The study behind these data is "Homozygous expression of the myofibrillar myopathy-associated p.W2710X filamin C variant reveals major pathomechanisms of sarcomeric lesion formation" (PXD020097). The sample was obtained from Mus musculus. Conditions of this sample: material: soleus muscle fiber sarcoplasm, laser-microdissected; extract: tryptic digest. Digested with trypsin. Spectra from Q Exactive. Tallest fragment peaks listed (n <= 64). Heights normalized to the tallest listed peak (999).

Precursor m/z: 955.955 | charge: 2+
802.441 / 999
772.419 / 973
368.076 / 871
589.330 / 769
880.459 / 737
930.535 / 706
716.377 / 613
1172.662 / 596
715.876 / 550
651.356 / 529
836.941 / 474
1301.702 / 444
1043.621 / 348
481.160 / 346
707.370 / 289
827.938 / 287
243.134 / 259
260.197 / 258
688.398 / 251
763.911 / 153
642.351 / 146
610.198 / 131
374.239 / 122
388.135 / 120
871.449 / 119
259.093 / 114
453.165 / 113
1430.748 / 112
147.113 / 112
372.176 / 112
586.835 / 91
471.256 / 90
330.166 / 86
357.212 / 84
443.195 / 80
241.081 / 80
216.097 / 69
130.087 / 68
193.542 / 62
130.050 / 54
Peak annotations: 147.113 [y1], 260.197 [y2], 374.239 [y3], 589.330 [y5], 688.398 [y6], 802.441 [y7], 930.535 [y8], 1043.621 [y9], 1172.662 [y10], 586.835 [y10 2+], 1301.702 [y11], 651.356 [y11 2+], 1430.748 [y12], 715.876 [y12 2+], 772.419 [y13 2+], 836.941 [y14 2+], 880.459 [y15 2+], 368.076 [b3], 481.160 [b4], 610.198 [b5], 130.087 [y1-NH3], 357.212 [y3-NH3], 471.256 [y4-NH3], 642.351 [y11-H2O 2+], 707.370 [y12-NH3 2+], 763.911 [y13-NH3 2+], 827.938 [y14-H2O 2+], 871.449 [y15-H2O 2+], 453.165 [a4], 216.097 [int. TN], 241.081 [int. EE-H2O], 243.134 [int. EL], 259.093 [int. EE], 330.166 [int. SEL], 372.176 [int. ELE], 388.135 [int. EEE], 716.377 [y12 2+ iso1]
Rank 1: C[+47.9847]SELEEELKNVTNNLK
Probability correct: 90%
PTMs: trioxidation on C1
Formula: C77H131N21O33S
Matched intensity: 98%
Cleavages seen: 14 of 15
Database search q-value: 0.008
Neutral mass: 1909.895 Da
Residues the ladder does not order: T12-N13